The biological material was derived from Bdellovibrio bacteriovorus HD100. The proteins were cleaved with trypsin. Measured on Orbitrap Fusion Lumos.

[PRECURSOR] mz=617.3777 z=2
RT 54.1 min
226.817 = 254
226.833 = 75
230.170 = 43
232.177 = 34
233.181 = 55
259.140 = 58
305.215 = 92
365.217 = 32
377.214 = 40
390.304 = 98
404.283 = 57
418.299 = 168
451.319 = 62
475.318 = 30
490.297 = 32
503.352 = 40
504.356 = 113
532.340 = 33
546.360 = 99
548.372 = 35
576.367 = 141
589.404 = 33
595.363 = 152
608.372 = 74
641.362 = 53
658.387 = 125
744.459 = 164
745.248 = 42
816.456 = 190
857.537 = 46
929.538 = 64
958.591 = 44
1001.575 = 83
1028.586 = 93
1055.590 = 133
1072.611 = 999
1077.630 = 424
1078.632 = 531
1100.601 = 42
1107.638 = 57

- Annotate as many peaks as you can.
  y3 +TTR 377.214; y4 +L 490.297; y6 +PA 658.387; y8 +GT 816.456; b1 +[+304.2071]-I 418.299; b2 +G 475.318; b3 +T 576.367; b5 +PA 744.459; b6 +L 857.537; b7 +T 958.591; y2-NH3 259.140; y6-NH3 641.362; a1 390.304; a3 548.372; parent-H2O++ 608.372; cleaved tag 305.215

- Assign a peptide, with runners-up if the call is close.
  [+304.2071]-IGTPALTTR
Conf.: 99%

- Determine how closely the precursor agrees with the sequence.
  From the calculated m/z, 617.3779, an error of -0.4 ppm follows.